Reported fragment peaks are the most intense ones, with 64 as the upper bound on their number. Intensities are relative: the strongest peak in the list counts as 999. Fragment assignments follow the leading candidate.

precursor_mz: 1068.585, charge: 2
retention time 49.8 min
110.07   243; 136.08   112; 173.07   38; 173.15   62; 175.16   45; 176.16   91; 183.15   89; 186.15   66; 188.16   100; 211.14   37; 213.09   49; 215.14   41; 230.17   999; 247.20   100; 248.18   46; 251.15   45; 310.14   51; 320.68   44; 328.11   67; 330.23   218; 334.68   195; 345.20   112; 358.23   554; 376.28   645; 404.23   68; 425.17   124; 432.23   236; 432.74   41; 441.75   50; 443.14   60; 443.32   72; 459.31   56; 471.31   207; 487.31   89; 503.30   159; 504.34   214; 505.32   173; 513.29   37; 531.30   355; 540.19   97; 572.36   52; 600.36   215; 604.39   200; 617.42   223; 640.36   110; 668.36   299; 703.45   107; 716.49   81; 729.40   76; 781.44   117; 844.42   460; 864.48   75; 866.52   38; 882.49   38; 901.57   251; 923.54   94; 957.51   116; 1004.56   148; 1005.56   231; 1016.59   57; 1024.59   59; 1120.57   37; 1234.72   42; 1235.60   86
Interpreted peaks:
- 136.08: imm(Y)
- 230.17: intact tag
- 330.23: a1
- 358.23: b1
- 376.28: y1
- 443.32: a2
- 471.31: b2
- 487.31: y2-NH3
- 504.34: y2
- 572.36: a3
- 600.36: b3
- 617.42: y3
- 716.49: y4
- 729.40: b4
- 844.42: b5
- 901.57: y6
- 957.51: b6
- 1016.59: y7
- 1120.57: b7
- 1235.60: b8
Candidate sequences:
1. [+229.1629]-QLEEDLYDGQVLQK[+229.1629] [confident]
Intensity explained: 51%; Cleavages seen: 12 of 13; Species: Mus musculus

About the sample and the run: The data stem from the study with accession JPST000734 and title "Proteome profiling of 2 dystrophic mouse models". In terms of species, the sample is from Mus musculus. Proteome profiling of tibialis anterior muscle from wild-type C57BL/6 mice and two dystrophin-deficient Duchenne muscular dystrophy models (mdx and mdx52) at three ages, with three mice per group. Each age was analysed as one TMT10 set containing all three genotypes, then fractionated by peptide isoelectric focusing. The peptides come from proteins digested with trypsin. Instrument: Q Exactive (fragmentation by HCD).